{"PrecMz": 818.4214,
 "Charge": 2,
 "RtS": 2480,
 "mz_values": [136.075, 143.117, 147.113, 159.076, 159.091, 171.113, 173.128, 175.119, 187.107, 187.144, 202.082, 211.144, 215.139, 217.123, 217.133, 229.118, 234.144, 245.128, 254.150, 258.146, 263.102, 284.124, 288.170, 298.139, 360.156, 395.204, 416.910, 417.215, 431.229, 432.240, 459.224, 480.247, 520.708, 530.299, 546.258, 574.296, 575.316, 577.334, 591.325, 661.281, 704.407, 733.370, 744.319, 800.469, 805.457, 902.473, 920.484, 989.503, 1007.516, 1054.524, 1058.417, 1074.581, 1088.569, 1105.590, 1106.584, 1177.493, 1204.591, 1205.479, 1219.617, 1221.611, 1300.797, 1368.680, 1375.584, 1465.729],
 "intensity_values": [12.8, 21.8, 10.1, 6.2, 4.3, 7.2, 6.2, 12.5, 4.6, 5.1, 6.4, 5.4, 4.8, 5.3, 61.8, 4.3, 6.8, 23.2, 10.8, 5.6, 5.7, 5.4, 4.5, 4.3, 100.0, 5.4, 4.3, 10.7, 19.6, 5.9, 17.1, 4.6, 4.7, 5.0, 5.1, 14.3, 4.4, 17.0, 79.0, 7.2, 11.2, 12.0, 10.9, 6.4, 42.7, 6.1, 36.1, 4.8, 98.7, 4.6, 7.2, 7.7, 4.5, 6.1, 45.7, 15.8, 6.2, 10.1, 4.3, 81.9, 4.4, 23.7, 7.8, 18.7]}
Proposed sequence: AVPFDVSDTIPVGYR 99%
PTMs: none
Formula: C75H114N18O23
Calculated monoisotopic mass: 1634.8304 Da
Error: -1.3 ppm
Intensity explained: 79%
Bonds covered: 11 of 14
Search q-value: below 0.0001
Order taken from the database: A1-V2, P11-V12, G13-Y14
Fragment annotation: 136.075 (imm(Y)), 143.117 (a2), 171.113 (b2), 175.119 (y1), 187.107 (int VS), 187.144 (int TI-CO), 211.144 (int IP), 215.139 (int TI), 217.133 (int PF-CO), 245.128 (int PF), 254.150 (int PVG), 263.102 (int FD), 360.156 (int PFD), 395.204 (y3), 417.215 (int PVGY), 459.224 (int VPFD), 546.258 (int PFDVS), 574.296 (y5-NH3), 591.325 (y5), 661.281 (int PFDVSD), 704.407 (y6), 733.370 (y13^2+), 805.457 (y7), 902.473 (y8-H2O), 920.484 (y8), 989.503 (y9-H2O), 1007.516 (y9), 1088.569 (y10-H2O), 1106.584 (y10), 1204.591 (y11-NH3), 1221.611 (y11), 1368.680 (y12), 1465.729 (y13)

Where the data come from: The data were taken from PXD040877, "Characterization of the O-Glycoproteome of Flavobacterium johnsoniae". The sample derives from Flavobacterium johnsoniae UW101. Sample details: strain: UW101; extract: SDS-PAGE gel bands, trypsin digest. The proteins underwent trypsin digestion. The peptides were measured on Orbitrap Fusion Lumos.